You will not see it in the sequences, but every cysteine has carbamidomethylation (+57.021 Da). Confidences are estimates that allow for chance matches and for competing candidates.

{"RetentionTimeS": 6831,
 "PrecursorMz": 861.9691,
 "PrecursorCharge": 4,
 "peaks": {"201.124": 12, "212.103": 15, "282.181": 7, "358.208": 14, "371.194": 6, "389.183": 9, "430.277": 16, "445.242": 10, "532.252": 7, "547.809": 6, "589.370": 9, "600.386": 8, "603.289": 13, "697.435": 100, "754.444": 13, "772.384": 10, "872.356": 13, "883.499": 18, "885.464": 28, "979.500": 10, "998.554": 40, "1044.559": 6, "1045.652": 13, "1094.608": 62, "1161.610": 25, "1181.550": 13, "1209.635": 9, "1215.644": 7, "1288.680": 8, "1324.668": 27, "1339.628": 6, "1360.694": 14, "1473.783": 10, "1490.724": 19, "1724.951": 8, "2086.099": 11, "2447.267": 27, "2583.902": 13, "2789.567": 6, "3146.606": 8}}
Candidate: LSVTGAEIVKPYTPVSESLLSDFKEPVLSPNK [good, 90%]
PTMs: none; Chemical formula: C157H254N36O50; Monoisotopic mass: 3443.8440 Da; Share of listed intensity explained: 23%; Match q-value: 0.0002; Protein's organism: Rattus norvegicus; Residues whose order the peaks leave open: L1-S2, V3-K10, P11-T13, P14-L19, S21-K24, P26-L28, P30-K32
Ion assignments: 358.208 y3; 445.242 y4; 754.444 y7; 883.499 y8; 1360.694 y12; 1473.783 y13; 2086.099 y19; 2447.267 y22; 201.124 b2; 1215.644 y22-NH3^2; 282.181 b3-H2O; 371.194 internal-GAEI
Probably mixed in: KEVEGTAGLLYVDDPNWPGIGVVR, 3+, precursor 862.12. Ions: 430.277 y4; 600.386 y6; 697.435 y7; 772.384 b8; 885.464 b9; 998.554 b10; 1094.608 y10; 1161.610 b11; 1209.635 y11; 1324.668 y12

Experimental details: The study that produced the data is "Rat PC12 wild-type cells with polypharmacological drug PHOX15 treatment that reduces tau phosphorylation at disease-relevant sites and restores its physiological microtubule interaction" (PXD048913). Derived from Rattus norvegicus. Cleavage enzyme: trypsin. Data were collected on Q Exactive.